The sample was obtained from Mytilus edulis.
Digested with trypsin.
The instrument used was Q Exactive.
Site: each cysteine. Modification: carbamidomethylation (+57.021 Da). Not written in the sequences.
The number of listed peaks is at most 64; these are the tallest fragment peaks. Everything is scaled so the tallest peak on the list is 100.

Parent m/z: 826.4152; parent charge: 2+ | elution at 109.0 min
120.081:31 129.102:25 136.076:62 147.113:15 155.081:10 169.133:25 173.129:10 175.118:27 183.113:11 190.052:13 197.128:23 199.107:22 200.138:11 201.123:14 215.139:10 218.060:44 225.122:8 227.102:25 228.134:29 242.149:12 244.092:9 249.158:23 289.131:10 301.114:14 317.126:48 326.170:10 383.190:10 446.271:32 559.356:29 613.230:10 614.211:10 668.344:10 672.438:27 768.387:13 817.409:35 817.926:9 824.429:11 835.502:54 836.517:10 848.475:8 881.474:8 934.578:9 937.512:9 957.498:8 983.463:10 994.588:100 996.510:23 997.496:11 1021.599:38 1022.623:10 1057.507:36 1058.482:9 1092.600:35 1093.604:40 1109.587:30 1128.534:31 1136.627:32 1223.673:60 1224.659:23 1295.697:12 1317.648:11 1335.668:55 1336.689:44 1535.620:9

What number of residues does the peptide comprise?
Residues: 15.

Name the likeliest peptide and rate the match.
QGDQSDSVYIILTGR
Confidence in the match: 0.99

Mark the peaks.
imm(Y)	136.076
y11	1223.673
y7	835.502
y9	1021.599
p-H2O++	817.409
y4	446.271
y10	1136.627
y5	559.356
y1	175.118
y6	672.438
b3	301.114
b6-NH3	614.211
y8	934.578

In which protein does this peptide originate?
lysophospholipase (MEDL_19568, A0A8S3REG6), residues 93 to 107.

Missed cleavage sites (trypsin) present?
No missed sites.

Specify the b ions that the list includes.
b3.